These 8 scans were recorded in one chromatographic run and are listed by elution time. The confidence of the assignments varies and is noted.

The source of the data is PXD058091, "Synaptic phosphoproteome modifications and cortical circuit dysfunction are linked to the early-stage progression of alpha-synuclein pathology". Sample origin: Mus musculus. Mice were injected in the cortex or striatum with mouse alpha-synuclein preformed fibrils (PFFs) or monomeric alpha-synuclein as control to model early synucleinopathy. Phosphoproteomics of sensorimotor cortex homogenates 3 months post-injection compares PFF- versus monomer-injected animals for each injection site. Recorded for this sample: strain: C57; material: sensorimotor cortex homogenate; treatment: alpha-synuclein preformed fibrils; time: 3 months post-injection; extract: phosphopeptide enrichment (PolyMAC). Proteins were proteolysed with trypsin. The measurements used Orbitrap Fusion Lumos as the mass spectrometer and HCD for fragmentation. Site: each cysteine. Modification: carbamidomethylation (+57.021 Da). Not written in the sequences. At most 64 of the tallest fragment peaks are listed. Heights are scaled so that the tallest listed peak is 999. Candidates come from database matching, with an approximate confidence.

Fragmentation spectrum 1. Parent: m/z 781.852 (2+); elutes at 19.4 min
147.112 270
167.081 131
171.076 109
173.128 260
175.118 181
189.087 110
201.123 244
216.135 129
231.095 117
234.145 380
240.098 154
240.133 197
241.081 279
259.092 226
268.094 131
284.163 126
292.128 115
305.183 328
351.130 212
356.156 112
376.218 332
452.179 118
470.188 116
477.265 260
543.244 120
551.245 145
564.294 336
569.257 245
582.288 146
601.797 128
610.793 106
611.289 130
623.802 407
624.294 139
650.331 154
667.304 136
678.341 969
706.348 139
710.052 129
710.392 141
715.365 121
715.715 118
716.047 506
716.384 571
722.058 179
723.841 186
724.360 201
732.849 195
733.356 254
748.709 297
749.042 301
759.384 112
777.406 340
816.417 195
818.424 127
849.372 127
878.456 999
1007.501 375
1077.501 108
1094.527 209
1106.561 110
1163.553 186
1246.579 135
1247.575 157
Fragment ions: y1 +K at 147.112, y2 +S at 234.145, y3 +A at 305.183, y4 +A at 376.218, y5 +T at 477.265, y6 +S at 564.294, y7 +N at 678.341, y8 +V at 777.406, y9 +T at 878.456, y10 +E at 1007.501, y11 +S at 1094.527, b2 +LS at 201.123, y2-H2O at 216.135, y11-NH3 at 1077.501, y12-H3PO4 at 1163.553, y12-H3PO4^2+ at 582.288, b3-H2O at 284.163, a2 at 173.128, internal ST-H2O at 171.076, internal ST at 189.087, internal ET at 231.095
Best hit: LSTS[+79.9663]SETVNSTAASK 70% or LST[+79.9663]SSETVNSTAASK 20% or LS[+79.9663]TSSETVNSTAASK 5%
Same sequence; the site is what is uncertain.
Protein's organism: Mus musculus

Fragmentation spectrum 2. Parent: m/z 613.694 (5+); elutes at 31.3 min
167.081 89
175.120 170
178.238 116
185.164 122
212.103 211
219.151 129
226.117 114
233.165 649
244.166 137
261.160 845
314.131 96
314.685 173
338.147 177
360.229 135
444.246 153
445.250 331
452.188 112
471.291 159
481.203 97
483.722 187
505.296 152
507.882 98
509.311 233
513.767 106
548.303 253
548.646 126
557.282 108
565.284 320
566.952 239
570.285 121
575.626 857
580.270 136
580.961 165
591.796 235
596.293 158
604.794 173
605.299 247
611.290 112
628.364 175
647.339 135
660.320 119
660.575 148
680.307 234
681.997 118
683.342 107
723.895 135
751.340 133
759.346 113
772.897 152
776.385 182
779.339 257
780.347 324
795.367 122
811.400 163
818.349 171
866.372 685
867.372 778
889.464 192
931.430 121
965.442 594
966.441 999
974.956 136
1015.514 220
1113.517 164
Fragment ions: y5 at 509.311, y8^3+ +GKS at 261.160, y15^2+ at 772.897, b3 +EHA at 338.147, b4 +N at 452.188, b5 +I at 565.284, b6 +D at 680.307, b7 +A at 751.340, b9 +QS at 966.441, b9^2+ at 483.722, y15-H3PO4^2+ at 723.895
Best hit: EHANIDAQSGSQAPNPSTTIS[+79.9663]PGKSPPPAK 35% or EHANIDAQSGSQAPNPS[+79.9663]TTISPGKSPPPAK 20% or EHANIDAQSGSQAPNPSTT[+79.9663]ISPGKSPPPAK 15% or EHANIDAQSGSQAPNPST[+79.9663]TISPGKSPPPAK 15% or other 15%
Same sequence; the site is what is uncertain.
Another precursor seems to contribute: LFVSGACDASAK/2 at m/z 613.30, with b3 at 360.229, y8 at 779.339, y9 at 866.372, y10 at 965.442

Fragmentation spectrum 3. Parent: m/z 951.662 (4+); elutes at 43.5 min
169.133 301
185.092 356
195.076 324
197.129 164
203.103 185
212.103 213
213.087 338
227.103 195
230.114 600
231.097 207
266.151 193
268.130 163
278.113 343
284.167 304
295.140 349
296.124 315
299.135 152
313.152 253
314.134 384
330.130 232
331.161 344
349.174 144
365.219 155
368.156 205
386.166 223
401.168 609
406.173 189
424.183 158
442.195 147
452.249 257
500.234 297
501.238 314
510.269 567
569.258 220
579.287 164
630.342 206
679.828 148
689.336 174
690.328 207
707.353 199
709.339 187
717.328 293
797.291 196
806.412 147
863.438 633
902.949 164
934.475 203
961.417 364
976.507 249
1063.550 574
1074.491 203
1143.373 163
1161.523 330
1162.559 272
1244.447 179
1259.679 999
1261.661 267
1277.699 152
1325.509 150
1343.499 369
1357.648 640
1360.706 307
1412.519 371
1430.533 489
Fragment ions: y2 +HK at 284.167, y4 +PE at 510.269, y8 at 961.417, y9 +L at 1074.491, y10 +S at 1161.523, y12 +PV at 1357.648, b2 +ET at 231.097, y5-H3PO4 at 579.287, y5-H2O^2+ at 330.130, y6-H3PO4 at 707.353, y7-H3PO4 at 806.412, y8-H3PO4 at 863.438, y9-H3PO4 at 976.507, y10-H3PO4 at 1063.550, y12-H3PO4 at 1259.679, y12-H3PO4^2+ at 630.342, y13-H3PO4 at 1360.706, b2-H2O at 213.087, b3-H2O at 314.134, b4-H2O at 442.195, a2 at 203.103, internal PV-CO at 169.133, internal SP at 185.092, internal PV at 197.129, internal TQ-H2O at 212.103, internal PE at 227.103, internal TQ at 230.114, internal PSN at 299.135, internal TTQ-H2O at 313.152, internal TTQ at 331.161, internal SPSN at 386.166
Best hit: ETTQPETCDGHGCETVSPSNSATPVSLGVQS[+79.9663]PEHK 90%
Modified residues: phosphorylation on S31; Monoisotopic mass: 3802.6088 Da; Cleavages seen: 7 of 34; Protein's organism: Mus musculus

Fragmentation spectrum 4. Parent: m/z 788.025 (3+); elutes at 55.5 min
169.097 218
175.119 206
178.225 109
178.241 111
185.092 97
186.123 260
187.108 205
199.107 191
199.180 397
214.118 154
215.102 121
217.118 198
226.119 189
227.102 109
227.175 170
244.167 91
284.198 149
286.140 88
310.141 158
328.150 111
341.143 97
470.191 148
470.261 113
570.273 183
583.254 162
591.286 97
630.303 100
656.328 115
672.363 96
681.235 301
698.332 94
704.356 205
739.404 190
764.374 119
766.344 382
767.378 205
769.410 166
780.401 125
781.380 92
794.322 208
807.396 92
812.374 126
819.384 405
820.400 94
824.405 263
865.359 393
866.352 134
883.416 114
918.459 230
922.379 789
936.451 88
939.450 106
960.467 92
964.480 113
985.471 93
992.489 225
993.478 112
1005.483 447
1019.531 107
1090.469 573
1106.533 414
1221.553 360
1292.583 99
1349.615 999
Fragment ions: y2 +TP at 217.118, b6 at 681.235, b7 +L at 794.322, b8 +A at 865.359, b9 +G at 922.379, b11 +PA at 1090.469, y2-H2O at 199.107, b6-H3PO4 at 583.254, b8-H3PO4 at 767.378, b9-H3PO4 at 824.405, b11-H3PO4 at 992.489, b16-H3PO4^2+ at 781.380, b19-H3PO4^2+ at 960.467, internal AGP at 226.119, internal PET-H2O at 310.141, internal PET at 328.150, internal PETLEQ at 698.332
Best hit: RGS[+79.9663]GQDLAGPAPETLEQTEGATP 90%
Modified residues: phosphorylation on S3; Monoisotopic mass: 2361.0486 Da; Cleavages seen: 6 of 22; Protein's organism: Mus musculus

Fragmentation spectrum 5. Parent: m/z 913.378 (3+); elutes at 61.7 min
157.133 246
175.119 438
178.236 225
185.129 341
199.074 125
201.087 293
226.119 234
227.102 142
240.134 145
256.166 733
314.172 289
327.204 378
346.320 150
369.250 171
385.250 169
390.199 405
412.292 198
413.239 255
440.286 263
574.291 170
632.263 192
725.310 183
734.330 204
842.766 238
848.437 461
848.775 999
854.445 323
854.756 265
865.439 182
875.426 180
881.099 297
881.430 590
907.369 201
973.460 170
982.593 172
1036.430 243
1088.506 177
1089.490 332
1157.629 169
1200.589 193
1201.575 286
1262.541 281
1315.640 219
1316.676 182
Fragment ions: y3 +NEK at 390.199, y8 at 1036.430, b2 +LA at 185.129, b3 +A at 256.166, b4 +L at 369.250, b5 +A at 440.286, a2 at 157.133, a5 at 412.292, internal AALA at 327.204
Best hit: LAALALASSENSS[+79.9663]T[+79.9663]PEECEEVNEK 20% or LAALALAS[+79.9663]SENSST[+79.9663]PEECEEVNEK 15% or LAALALASSENS[+79.9663]ST[+79.9663]PEECEEVNEK 15% or LAALALASS[+79.9663]ENSST[+79.9663]PEECEEVNEK 10% or other 40%
Same sequence; the site is what is uncertain.

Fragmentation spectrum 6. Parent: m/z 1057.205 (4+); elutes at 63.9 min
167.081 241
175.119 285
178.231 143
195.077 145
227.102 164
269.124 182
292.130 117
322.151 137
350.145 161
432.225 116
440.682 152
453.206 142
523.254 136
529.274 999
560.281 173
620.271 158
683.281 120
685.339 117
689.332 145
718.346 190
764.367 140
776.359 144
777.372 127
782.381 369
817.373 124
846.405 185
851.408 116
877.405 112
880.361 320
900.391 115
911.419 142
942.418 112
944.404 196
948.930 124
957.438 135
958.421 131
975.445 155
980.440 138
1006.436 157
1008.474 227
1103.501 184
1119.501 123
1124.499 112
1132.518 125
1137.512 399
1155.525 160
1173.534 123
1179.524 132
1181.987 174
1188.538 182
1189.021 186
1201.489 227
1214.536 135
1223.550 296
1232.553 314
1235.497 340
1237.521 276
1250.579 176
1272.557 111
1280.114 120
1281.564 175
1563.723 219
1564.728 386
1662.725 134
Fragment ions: y1 +R at 175.119, y3 +QE at 432.225, y4 +P at 529.274, y7 +PSS[+79.9663] at 880.361, y7^2+ at 440.682, y10 +PEE at 1235.497, y30^3+ at 1137.512, y34^3+ at 1281.564, b9 at 944.404, b12 +EAG at 1201.489, y6-H3PO4 at 685.339, y7-H3PO4 at 782.381, y8-H3PO4 at 911.419, y11-H3PO4 at 1250.579, y14-H3PO4 at 1563.723, y20-H3PO4^2+ at 1132.518, y22-NH3^2+ at 1272.557, b3-H2O at 269.124, b5-H3PO4 at 453.206, b8-H3PO4 at 718.346, b9-H3PO4 at 846.405, b10-H3PO4 at 975.445, b12-H3PO4 at 1103.501, internal PE at 227.102, internal AGY at 292.130, internal HPS at 322.151, internal PDH at 350.145, internal PPAQE at 523.254, y14-H3PO4 13C at 1564.728
Best hit: ASQPS[+79.9663]PPAQEAGYSTLAQSYTPDHPSELPEEPSS[+79.9663]PQER 45% or AS[+79.9663]QPSPPAQEAGYSTLAQSYTPDHPSELPEEPSS[+79.9663]PQER 20% or ASQPS[+79.9663]PPAQEAGYSTLAQSYTPDHPSELPEEPS[+79.9663]SPQER 20% or AS[+79.9663]QPSPPAQEAGYSTLAQSYTPDHPSELPEEPS[+79.9663]SPQER 5% or other 10%
Same sequence; the site is what is uncertain.
Protein's organism: Mus musculus

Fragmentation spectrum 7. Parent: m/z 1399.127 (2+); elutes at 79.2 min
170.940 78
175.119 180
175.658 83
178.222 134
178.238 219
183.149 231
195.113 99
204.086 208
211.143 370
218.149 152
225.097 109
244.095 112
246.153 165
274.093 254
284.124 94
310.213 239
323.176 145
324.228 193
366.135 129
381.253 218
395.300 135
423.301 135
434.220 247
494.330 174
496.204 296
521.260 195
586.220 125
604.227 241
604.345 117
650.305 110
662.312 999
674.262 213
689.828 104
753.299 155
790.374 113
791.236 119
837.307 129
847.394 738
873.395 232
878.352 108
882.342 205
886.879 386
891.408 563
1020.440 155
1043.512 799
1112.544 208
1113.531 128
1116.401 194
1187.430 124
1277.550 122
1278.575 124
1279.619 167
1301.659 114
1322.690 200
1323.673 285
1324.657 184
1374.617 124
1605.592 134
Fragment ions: y1 +R at 175.119, y2 +A at 246.153, y4 +GM at 434.220, y6 +PM at 662.312, y7 +Q at 790.374, y8 +G at 847.394, y10 +PV at 1043.512, b2 +IP at 211.143, b3 +I at 324.228, b4 +V at 423.301, b5 +A at 494.330, y11-H3PO4 at 1112.544, y13-H3PO4 at 1322.690, b12-H3PO4 at 1279.619, a2 at 183.149, a4 at 395.300, internal PIV at 310.213, internal PIVA at 381.253
Best hit: IPIVAQNSEEES[+79.9663]PLS[+79.9663]PVGQPMGMAR 90% or IPIVAQNS[+79.9663]EEESPLS[+79.9663]PVGQPMGMAR 5%
Same sequence; the site is what is uncertain.
Modified residues: phosphorylation on S12 and phosphorylation on S15; Monoisotopic mass: 2796.2265 Da; Cleavages seen: 11 of 24; Protein's organism: Mus musculus

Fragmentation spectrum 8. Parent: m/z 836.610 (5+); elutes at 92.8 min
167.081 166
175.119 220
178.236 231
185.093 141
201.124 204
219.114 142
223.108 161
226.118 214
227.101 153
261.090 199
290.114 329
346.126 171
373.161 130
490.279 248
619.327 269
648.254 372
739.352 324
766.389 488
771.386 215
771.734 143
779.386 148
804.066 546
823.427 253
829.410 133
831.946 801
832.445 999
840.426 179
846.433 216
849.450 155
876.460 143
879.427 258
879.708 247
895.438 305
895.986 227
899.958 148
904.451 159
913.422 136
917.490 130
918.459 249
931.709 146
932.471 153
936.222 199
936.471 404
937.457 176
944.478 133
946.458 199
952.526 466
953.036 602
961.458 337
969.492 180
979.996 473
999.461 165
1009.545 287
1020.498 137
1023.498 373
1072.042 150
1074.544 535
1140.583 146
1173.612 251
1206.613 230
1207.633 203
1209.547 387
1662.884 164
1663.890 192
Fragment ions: y7 at 846.433, y8 +D at 961.458, y9 +I at 1074.544, y10 +V at 1173.612, y15 at 1662.884, y15^2+ at 831.946, y16^2+ +K at 895.986, y17^2+ +L at 952.526, y7-NH3 at 829.410, y15-NH3^2+ at 823.427, b3-H3PO4 at 290.114, internal TED at 346.126, internal PGVVH at 490.279, y15^2+ 13C at 832.445, y17^2+ 13C at 953.036, y15 13C at 1663.890
Best hit: GS[+79.9663]YMEVEDNRSQVETEDLILKPGVVHVIDIDRGEEK 25% or GSYMEVEDNRS[+79.9663]QVETEDLILKPGVVHVIDIDRGEEK 20% or GSYMEVEDNRSQVET[+79.9663]EDLILKPGVVHVIDIDRGEEK 10% or other 45%
Same sequence; the site is what is uncertain.